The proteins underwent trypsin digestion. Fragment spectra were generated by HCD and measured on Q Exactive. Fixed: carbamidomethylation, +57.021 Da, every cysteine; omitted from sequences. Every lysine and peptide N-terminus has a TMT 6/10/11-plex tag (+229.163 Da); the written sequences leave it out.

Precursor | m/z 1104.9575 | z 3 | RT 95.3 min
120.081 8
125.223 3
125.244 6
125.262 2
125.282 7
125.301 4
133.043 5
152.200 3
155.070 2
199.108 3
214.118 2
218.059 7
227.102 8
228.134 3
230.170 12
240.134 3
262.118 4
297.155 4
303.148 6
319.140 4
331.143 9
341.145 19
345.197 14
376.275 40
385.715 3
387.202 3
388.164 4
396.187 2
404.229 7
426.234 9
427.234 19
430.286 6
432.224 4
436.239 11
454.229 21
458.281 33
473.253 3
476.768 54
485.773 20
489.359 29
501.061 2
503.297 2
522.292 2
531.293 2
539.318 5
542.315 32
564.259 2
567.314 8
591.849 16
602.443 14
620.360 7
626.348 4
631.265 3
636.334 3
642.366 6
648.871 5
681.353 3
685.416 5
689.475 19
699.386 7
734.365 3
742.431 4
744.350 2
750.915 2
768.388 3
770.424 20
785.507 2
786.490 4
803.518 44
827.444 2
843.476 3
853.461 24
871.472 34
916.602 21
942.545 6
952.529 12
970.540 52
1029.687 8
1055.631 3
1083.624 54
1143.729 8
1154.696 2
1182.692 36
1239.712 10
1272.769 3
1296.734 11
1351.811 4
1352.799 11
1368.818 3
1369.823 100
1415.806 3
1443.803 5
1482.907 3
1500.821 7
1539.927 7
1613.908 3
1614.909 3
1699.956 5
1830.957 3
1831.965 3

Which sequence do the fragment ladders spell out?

At charge 3+, a precursor m/z of 1104.9575 gives a neutral mass of 3311.851 Da.

y ions read from the C-terminal end; the starting point is water plus a proton (19.018):
y1 376.275: +357.257 = K(+229.16)
y2 489.359: +113.084 = L/I
y3 602.443: +113.084 = L/I
y4 689.475: +87.032 = S
y5 803.518: +114.043 = N
y6 916.602: +113.084 = L/I
y7 1029.687: +113.085 = L/I
y8 1143.729: +114.042 = N
y9 1272.769: +129.040 = E
y10 1369.823: +97.054 = P
y11 1482.907: +113.084 = L/I
y12 1539.927: +57.020 = G
y13 1699.956: +160.029 = C(+57.02)
Step from the final y ion to the whole peptide (MH+): 1612.90 = a stretch of undetermined residues

b ions, from the N-terminus, starting at a proton (1.007):
b1 345.197: +344.190 = D with the terminal +229.16
b2 458.281: +113.084 = L/I
b4 642.366: +184.085 = tentatively P + S, order unknown
b5 699.386: +57.020 = G
b6 770.424: +71.038 = A
b7 871.472: +101.048 = T
b8 970.540: +99.068 = V
b9 1083.624: +113.084 = L/I
b10 1182.692: +99.068 = V
b11 1239.712: +57.020 = G
b12 1296.734: +57.022 = G
b13 1443.803: +147.069 = F
b14 1500.821: +57.018 = G
b15 1613.908: +113.087 = L/I
b17 1830.957: +217.049 = tentatively C(+57.02) + G, order unknown

Sequence with mass gaps: DL<gap 184.085>GATVLVGGFGLCGLPENLLNSLLK. Read L as L or I.

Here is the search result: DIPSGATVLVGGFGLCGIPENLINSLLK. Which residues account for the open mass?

The gap of 184.085 is PS, calculated 184.085.
Whole peptide: calculated 3311.857 Da, measured 3311.851.

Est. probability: 0.99
Ion assignments: imm(F) (120.081); imm(C(cam)) (133.043); int. PE-CO (199.108); int. VGG (214.118); int. CG (218.059); int. PE (227.102); int. NL (228.134); tag ion (230.170); int. GGF (262.118); int. GGFG (319.140); int. GLC (331.143); int. PEN (341.145); b1 (345.197); y1 (376.275); int. GLCG (388.164); a2 (430.286); int. IPEN (454.229); b2 (458.281); y2 (489.359); int. PENLI (567.314); y3 (602.443); b4 (642.366); int. PENLIN (681.353); y10 2+ (685.416); y4 (689.475); b5 (699.386); a6 (742.431); b6 (770.424); y5-H2O (785.507); y5-NH3 (786.490); y5 (803.518); a7 (843.476); b7-H2O (853.461); b7 (871.472); y6 (916.602); a8 (942.545); b8-H2O (952.529); b8 (970.540); y7 (1029.687); a9 (1055.631); b9 (1083.624); y8 (1143.729); a10 (1154.696); b10 (1182.692); b11 (1239.712); y9 (1272.769); b12 (1296.734); y10-H2O (1351.811); y10-NH3 (1352.799); y10 (1369.823); a13 (1415.806); b13 (1443.803); y11 (1482.907); b14 (1500.821); y12 (1539.927); b15 (1613.908); b15 isotope (1614.909); y13 (1699.956); b17 (1830.957); b17 isotope (1831.965)